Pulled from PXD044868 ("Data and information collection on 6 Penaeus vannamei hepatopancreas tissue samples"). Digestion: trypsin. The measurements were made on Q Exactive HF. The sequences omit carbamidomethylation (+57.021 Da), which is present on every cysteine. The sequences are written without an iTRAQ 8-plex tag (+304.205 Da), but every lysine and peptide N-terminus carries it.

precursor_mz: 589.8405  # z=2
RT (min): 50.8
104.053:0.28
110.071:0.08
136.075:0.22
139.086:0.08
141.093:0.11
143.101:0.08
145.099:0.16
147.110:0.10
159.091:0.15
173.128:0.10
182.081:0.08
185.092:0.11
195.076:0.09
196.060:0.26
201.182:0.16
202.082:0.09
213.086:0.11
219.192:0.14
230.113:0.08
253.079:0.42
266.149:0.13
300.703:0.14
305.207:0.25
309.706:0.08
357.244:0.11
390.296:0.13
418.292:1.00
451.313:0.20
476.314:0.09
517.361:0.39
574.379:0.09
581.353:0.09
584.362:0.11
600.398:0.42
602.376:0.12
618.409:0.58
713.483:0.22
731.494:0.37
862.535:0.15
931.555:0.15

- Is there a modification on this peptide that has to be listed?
  Modifications to report: none.

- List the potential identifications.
  IVTIMSNP
Posterior probability: 0.99

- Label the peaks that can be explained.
  104.053 imm M; 202.082 SN internal; 213.086 y2-NH3; 230.113 y2; 390.296 a1; 418.292 b1; 517.361 b2; 600.398 b3-H2O; 618.409 b3; 713.483 b4-H2O; 731.494 b4; 862.535 b5; 931.555 b6-H2O

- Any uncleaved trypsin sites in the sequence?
  Count: 0.

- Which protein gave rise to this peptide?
  Small ribosomal subunit protein uS13 (C7M84_020559, A0A3R7SHM1), residues 67 to 74.

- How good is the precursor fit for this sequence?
  We calculate m/z 589.8415, so the error is -1.6 ppm.

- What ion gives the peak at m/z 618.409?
  Ion: b3. m/z: 618.409. Corresponds to the first 3 residues (IVT), charge 1+.